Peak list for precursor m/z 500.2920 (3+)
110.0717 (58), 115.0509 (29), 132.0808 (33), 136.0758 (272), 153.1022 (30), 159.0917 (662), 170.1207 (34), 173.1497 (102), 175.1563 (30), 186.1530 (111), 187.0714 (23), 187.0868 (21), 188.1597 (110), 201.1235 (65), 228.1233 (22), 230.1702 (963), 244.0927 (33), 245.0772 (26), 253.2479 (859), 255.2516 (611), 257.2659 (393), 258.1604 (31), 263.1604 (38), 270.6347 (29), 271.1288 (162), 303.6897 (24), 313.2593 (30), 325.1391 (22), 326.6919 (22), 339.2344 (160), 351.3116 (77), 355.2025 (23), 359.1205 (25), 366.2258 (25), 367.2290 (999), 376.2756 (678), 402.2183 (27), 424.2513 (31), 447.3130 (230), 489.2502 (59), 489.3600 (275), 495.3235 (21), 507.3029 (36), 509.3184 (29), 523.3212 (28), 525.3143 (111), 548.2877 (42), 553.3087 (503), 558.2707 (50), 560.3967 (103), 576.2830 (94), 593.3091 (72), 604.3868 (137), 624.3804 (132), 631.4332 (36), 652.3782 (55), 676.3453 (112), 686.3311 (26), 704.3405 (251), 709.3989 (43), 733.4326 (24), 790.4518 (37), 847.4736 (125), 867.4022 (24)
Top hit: [+229.1629]-HWVGGEDIK[+229.1629]
Probability correct: 0.90
Alternatives: none found
Modified residues: a TMT 6/10/11-plex tag on the N-terminus and a TMT 6/10/11-plex tag on K9
Error: +13.1 ppm
Cleavages seen: 8 of 8
Source protein: Alpha-1,4 glucan phosphorylase (KIW84_011729, A0A9D5BFS4)
Residues: 285-293
Residues the ladder does not order: none
Interpreted peaks: imm H (110.0717) | int GG (115.0509) | imm W (159.0917) | int GE (187.0714) | tag ion (230.1702) | int GGE (244.0927) | int ED (245.0772) | b3^2+ (326.6919) | a1 (339.2344) | b4^2+ (355.2025) | int GGED (359.1205) | b1 (367.2290) | y1 (376.2756) | y2 (489.3600) | a2 (525.3143) | b2 (553.3087) | y3 (604.3868) | a3 (624.3804) | b3 (652.3782) | b4 (709.3989) | y4 (733.4326) | y5 (790.4518) | y6 (847.4736)

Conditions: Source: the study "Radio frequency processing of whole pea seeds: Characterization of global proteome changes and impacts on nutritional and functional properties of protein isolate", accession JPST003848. Biological source: Lathyrus oleraceus subsp. oleraceus. The sample: material: seed protein isolate. The digesting enzyme was trypsin. Mass spectrometer used: Q Exactive.